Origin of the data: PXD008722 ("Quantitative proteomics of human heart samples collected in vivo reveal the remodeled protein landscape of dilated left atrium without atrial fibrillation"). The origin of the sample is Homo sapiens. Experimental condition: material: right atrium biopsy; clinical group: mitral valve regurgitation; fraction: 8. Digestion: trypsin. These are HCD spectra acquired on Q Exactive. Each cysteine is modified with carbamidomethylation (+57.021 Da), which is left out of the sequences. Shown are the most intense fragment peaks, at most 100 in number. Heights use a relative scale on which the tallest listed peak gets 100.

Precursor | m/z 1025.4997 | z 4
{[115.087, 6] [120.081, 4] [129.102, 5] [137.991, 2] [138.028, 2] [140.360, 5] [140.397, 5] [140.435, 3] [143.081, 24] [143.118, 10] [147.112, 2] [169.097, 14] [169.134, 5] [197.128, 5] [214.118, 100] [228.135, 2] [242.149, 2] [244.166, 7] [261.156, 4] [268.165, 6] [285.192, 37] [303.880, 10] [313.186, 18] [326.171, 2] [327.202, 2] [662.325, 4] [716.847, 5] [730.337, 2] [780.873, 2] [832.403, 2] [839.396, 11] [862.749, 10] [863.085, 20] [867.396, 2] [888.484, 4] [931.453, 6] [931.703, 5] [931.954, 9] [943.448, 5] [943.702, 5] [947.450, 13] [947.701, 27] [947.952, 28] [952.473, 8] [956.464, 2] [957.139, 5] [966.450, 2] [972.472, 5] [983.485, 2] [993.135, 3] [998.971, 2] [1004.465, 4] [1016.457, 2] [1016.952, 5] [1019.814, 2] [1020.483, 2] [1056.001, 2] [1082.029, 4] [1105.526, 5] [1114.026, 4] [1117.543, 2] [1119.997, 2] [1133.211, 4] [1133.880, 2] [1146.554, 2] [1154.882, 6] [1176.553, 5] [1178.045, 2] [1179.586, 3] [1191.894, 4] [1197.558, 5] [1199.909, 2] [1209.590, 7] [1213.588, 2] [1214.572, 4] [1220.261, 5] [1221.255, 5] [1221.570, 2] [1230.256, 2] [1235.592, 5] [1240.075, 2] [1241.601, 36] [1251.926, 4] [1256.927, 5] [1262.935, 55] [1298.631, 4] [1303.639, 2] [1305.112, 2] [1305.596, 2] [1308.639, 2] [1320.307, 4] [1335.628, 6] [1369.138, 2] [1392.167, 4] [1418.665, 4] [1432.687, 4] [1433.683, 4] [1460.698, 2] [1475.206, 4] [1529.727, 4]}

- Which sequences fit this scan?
  AAAVPVEFQEHHLSEVQNM[+15.9949]ASEEKLEQVLSSM[+15.9949]KENK (prob. 99%)

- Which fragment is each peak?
  - a2, 115.087
- Imm-F, 120.081
- y1-H2O, 129.102
- b2, 143.081
- y1, 147.112
- b3, 214.118
- internal AAV, 242.149
- y2, 261.156
- internal AVP, 268.165
- a4, 285.192
- b4, 313.186
- internal PVE, 326.171
- internal PVEFQE, 730.337
- y7, 839.396
- y8, 952.473
- y17++, 983.485
- y26+++, 1019.814
- y19-CH4SO++, 1082.029
- y28+++, 1105.526
- y19++, 1114.026
- b21++, 1146.554
- y20++, 1178.045
- b11, 1179.586
- y30+++, 1197.558
- y32+++, 1262.935
- b12-H2O, 1298.631
- y23-CH4SO++, 1303.639
- y11, 1308.639
- y23++, 1335.628
- y24++, 1392.167
- b26++, 1460.698

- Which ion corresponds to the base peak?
  Ion b3 is the peak at m/z 214.118: the first 3 residues (AAA), charge 1+.

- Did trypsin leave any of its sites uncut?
  2 found, after K24 and K33.

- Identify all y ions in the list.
  y1, y2, y7, y8, y11, y17, y19, y20, y23, y24, y26, y28, y30 and y32.